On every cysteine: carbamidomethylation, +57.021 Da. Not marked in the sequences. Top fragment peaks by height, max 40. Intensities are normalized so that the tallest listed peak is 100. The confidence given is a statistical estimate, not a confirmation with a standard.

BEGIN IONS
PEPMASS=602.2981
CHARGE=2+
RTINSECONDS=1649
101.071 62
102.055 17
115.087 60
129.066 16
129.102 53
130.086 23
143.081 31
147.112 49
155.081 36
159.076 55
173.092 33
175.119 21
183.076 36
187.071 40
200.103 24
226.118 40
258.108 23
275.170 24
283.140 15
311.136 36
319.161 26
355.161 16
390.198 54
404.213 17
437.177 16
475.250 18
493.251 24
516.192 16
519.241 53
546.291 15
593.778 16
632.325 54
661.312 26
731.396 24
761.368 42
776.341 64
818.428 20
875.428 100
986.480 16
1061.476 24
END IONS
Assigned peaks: imm. Q = 101.071, a1 = 102.055, y1-18 = 129.102, y1-17 = 130.086, y1 = 147.112, a2 = 173.092, b2-18 = 183.076, internal EAG = 258.108, b3-18 = 311.136, y3 = 319.161, y4 = 390.198, y10-18^2+ = 493.251, y5 = 519.241, parent-17^2+ = 593.778, y6 = 632.325, y7 = 731.396, y8 = 818.428, y10-17 = 986.480
Match: EAQGSVIEAGDK (prob. 0.99)
Modifications: none; Precursor mass error: +3.1 ppm; Explained intensity: 46%; Protein: Limiting CO2-inducible protein B/C beta carbonyic anhydrase domain-containing protein (D9Q98_008914, A0A9D4TGW2); Location: 51-62; Precursor neutral mass: 1202.582 Da; Specificity: one end was not made by the enzyme

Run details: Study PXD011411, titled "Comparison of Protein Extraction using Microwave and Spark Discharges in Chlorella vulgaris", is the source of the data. Origin (species): Chlorella vulgaris. The proteins underwent trypsin digestion. The instrument in this experiment was Q Exactive; ions were fragmented by HCD.